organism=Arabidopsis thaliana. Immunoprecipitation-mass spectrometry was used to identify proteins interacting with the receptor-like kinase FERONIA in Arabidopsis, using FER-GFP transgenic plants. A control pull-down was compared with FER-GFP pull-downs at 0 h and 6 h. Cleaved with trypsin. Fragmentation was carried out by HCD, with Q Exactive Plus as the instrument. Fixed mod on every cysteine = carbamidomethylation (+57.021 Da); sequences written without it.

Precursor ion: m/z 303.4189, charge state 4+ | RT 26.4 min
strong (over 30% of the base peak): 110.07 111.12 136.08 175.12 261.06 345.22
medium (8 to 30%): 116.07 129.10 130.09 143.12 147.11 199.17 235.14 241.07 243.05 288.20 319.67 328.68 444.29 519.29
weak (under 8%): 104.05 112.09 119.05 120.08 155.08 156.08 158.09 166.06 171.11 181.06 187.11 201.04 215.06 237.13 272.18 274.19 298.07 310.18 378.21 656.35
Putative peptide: LQDVVHSEKR - 90%
Mods: none; Chemical formula: C51H87N17O17; Monoisotopic mass: 1209.6466 Da; Mass error: -0.1 ppm; Backbone bonds with an ion: 4 of 9; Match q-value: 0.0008; Neutral mass: 1209.646 Da; Order not fixed by the main ion series: L1-V4, S7-K9
Interpreted peaks: 110.07 (imm(H)), 112.09 (imm(R-NH3)), 158.09 (y(1)-NH3), 175.12 (y(1)), 319.67 (y(5)-H2O(2+)), 328.68 (y(5)(2+)), 378.21 (y(6)(2+)), 519.29 (y(4)), 656.35 (y(5))